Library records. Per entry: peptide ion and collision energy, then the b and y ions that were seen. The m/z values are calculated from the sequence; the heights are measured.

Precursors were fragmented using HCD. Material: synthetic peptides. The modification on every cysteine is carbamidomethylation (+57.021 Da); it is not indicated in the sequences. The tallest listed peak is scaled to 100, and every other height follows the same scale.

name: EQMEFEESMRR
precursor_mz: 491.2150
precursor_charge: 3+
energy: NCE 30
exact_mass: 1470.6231
peakList:
  - mz: 175.119
    y: 7
    label: "y1"
  - mz: 258.108
    y: 4
    label: "b2"
  - mz: 275.150
    y: 6
    label: "y4++"
  - mz: 339.671
    y: 12
    label: "y5++"
  - mz: 404.193
    y: 21
    label: "y6++"
  - mz: 477.727
    y: 70
    label: "y7++"
  - mz: 542.248
    y: 62
    label: "y8++"
  - mz: 549.293
    y: 2
    label: "y4"
  - mz: 607.768
    y: 100
    label: "y9++"
  - mz: 671.798
    y: 3
    label: "y10++"
  - mz: 678.335
    y: 1
    label: "y5"

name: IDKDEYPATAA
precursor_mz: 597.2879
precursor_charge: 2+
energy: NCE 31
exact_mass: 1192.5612
peakList:
  - mz: 161.092
    y: 84
    label: "y2"
  - mz: 229.118
    y: 18
    label: "b2"
  - mz: 262.140
    y: 33
    label: "y3"
  - mz: 333.177
    y: 6
    label: "y4"
  - mz: 357.213
    y: 5
    label: "b3"
  - mz: 430.230
    y: 62
    label: "y5"
  - mz: 431.203
    y: 19
    label: "b7++"
  - mz: 466.722
    y: 16
    label: "b8++"
  - mz: 472.240
    y: 13
    label: "b4"
  - mz: 517.245
    y: 22
    label: "b9++"
  - mz: 552.764
    y: 6
    label: "b10++"
  - mz: 593.293
    y: 8
    label: "y6"
  - mz: 601.283
    y: 21
    label: "b5"
  - mz: 764.346
    y: 100
    label: "b6"
  - mz: 861.399
    y: 6
    label: "b7"
  - mz: 932.436
    y: 48
    label: "b8"
  - mz: 965.457
    y: 7
    label: "y9"
  - mz: 1033.484
    y: 29
    label: "b9"
  - mz: 1080.484
    y: 8
    label: "y10"
  - mz: 1104.521
    y: 2
    label: "b10"

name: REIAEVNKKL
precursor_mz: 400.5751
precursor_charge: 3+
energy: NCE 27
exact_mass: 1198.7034
peakList:
  - mz: 132.102
    y: 21
    label: "y1"
  - mz: 235.640
    y: 8
    label: "b4++"
  - mz: 251.671
    y: 10
    label: "y4++"
  - mz: 260.197
    y: 27
    label: "y2"
  - mz: 286.151
    y: 30
    label: "b2"
  - mz: 300.161
    y: 6
    label: "b5++"
  - mz: 301.205
    y: 47
    label: "y5++"
  - mz: 365.727
    y: 8
    label: "y6++"
  - mz: 388.292
    y: 19
    label: "y3"
  - mz: 399.235
    y: 100
    label: "b3"
  - mz: 401.245
    y: 78
    label: "y7++"
  - mz: 457.787
    y: 1
    label: "y8++"
  - mz: 470.272
    y: 99
    label: "b4"
  - mz: 470.764
    y: 1
    label: "b8++"
  - mz: 502.335
    y: 49
    label: "y4"
  - mz: 534.812
    y: 24
    label: "b9++"
  - mz: 599.315
    y: 98
    label: "b5"
  - mz: 601.403
    y: 24
    label: "y5"
  - mz: 698.383
    y: 11
    label: "b6"
  - mz: 730.446
    y: 11
    label: "y6"
  - mz: 801.483
    y: 3
    label: "y7"
  - mz: 812.426
    y: 6
    label: "b7"
  - mz: 940.521
    y: 7
    label: "b8"

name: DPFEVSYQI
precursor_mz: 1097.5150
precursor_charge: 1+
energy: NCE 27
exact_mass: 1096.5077
peakList:
  - mz: 213.087
    y: 7
    label: "b2"
  - mz: 260.160
    y: 7
    label: "y2"
  - mz: 360.155
    y: 22
    label: "b3"
  - mz: 423.224
    y: 5
    label: "y3"
  - mz: 489.198
    y: 100
    label: "b4"
  - mz: 510.256
    y: 3
    label: "y4"
  - mz: 588.266
    y: 72
    label: "b5"
  - mz: 609.324
    y: 3
    label: "y5"
  - mz: 675.298
    y: 35
    label: "b6"
  - mz: 738.367
    y: 3
    label: "y6"
  - mz: 838.362
    y: 14
    label: "b7"
  - mz: 966.420
    y: 13
    label: "b8"

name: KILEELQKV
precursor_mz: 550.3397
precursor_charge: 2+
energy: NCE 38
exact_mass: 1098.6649
peakList:
  - mz: 118.086
    y: 5
    label: "y1"
  - mz: 242.186
    y: 16
    label: "b2"
  - mz: 246.181
    y: 100
    label: "y2"
  - mz: 355.270
    y: 11
    label: "b3"
  - mz: 374.240
    y: 21
    label: "y3"
  - mz: 484.313
    y: 5
    label: "b4"
  - mz: 487.324
    y: 11
    label: "y4"
  - mz: 613.356
    y: 42
    label: "b5"
  - mz: 616.366
    y: 21
    label: "y5"
  - mz: 726.440
    y: 37
    label: "b6"
  - mz: 745.409
    y: 21
    label: "y6"
  - mz: 854.498
    y: 16
    label: "b7"
  - mz: 858.493
    y: 47
    label: "y7"
  - mz: 971.577
    y: 16
    label: "y8"

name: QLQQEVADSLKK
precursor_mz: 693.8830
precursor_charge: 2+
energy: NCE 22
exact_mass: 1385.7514
peakList:
  - mz: 147.113
    y: 36
    label: "y1"
  - mz: 242.150
    y: 60
    label: "b2"
  - mz: 275.208
    y: 28
    label: "y2"
  - mz: 370.208
    y: 45
    label: "b3"
  - mz: 475.324
    y: 85
    label: "y4"
  - mz: 498.267
    y: 20
    label: "b4"
  - mz: 509.282
    y: 8
    label: "y9++"
  - mz: 573.312
    y: 82
    label: "y10++"
  - mz: 590.351
    y: 28
    label: "y5"
  - mz: 629.854
    y: 52
    label: "y11++"
  - mz: 661.388
    y: 100
    label: "y6"
  - mz: 726.378
    y: 30
    label: "b6"
  - mz: 760.456
    y: 77
    label: "y7"
  - mz: 797.415
    y: 15
    label: "b7"
  - mz: 889.499
    y: 64
    label: "y8"
  - mz: 912.442
    y: 42
    label: "b8"
  - mz: 1017.557
    y: 85
    label: "y9"
  - mz: 1112.558
    y: 19
    label: "b10"
  - mz: 1145.616
    y: 94
    label: "y10"
  - mz: 1240.653
    y: 18
    label: "b11"

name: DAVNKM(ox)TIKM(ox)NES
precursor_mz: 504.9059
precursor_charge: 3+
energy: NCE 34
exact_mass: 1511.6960
peakList:
  - mz: 106.050
    y: 72
    label: "y1"
  - mz: 187.071
    y: 100
    label: "b2"
  - mz: 235.092
    y: 3
    label: "y2"
  - mz: 286.140
    y: 23
    label: "b3"
  - mz: 338.160
    y: 3
    label: "b6++"
  - mz: 388.684
    y: 3
    label: "b7++"
  - mz: 400.183
    y: 7
    label: "b4"
  - mz: 493.220
    y: 7
    label: "y8++"
  - mz: 496.171
    y: 2
    label: "y4"
  - mz: 528.278
    y: 7
    label: "b5"
  - mz: 557.268
    y: 7
    label: "y9++"
  - mz: 582.791
    y: 16
    label: "b10++"
  - mz: 614.289
    y: 20
    label: "y10++"
  - mz: 624.266
    y: 21
    label: "y5"
  - mz: 639.813
    y: 39
    label: "b11++"
  - mz: 663.823
    y: 20
    label: "y11++"
  - mz: 675.313
    y: 7
    label: "b6"
  - mz: 704.334
    y: 7
    label: "b12++"
  - mz: 737.350
    y: 3
    label: "y6"
  - mz: 776.361
    y: 13
    label: "b7"
  - mz: 838.398
    y: 3
    label: "y7"
  - mz: 889.445
    y: 8
    label: "b8"
  - mz: 1017.540
    y: 3
    label: "b9"

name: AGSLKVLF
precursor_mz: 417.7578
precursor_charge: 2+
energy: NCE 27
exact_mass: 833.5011
peakList:
  - mz: 129.066
    y: 21
    label: "b2"
  - mz: 166.086
    y: 100
    label: "y1"
  - mz: 216.098
    y: 7
    label: "b3"
  - mz: 279.170
    y: 12
    label: "y2"
  - mz: 329.182
    y: 5
    label: "b4"
  - mz: 353.729
    y: 3
    label: "y6++"
  - mz: 457.277
    y: 9
    label: "b5"
  - mz: 506.334
    y: 22
    label: "y4"
  - mz: 556.345
    y: 40
    label: "b6"
  - mz: 619.418
    y: 10
    label: "y5"
  - mz: 669.429
    y: 38
    label: "b7"
  - mz: 706.450
    y: 17
    label: "y6"
  - mz: 763.471
    y: 22
    label: "y7"